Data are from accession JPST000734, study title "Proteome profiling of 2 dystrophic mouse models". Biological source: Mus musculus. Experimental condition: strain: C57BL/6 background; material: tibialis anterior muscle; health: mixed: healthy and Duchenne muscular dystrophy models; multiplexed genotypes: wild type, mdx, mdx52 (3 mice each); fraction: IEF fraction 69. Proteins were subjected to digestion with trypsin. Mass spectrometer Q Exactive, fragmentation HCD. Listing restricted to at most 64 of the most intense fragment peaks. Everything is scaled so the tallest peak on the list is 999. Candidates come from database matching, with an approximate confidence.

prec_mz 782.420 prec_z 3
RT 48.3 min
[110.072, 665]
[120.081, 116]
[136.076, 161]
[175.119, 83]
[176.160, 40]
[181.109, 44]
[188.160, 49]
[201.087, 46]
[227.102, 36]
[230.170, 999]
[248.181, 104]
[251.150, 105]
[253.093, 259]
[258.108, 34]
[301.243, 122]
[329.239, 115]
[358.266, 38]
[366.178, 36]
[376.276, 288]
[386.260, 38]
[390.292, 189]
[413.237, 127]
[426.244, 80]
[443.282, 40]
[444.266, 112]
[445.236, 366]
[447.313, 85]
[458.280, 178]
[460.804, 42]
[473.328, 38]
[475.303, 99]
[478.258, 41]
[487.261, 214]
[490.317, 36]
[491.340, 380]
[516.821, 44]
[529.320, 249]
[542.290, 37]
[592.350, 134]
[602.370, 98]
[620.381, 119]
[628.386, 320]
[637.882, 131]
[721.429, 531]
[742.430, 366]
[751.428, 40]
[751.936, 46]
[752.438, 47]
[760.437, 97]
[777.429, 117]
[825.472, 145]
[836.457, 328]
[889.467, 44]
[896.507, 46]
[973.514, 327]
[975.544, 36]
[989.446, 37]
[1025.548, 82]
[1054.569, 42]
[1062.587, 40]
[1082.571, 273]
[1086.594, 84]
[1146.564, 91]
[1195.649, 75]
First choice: no confident match
Observed mass: 2344.238 Da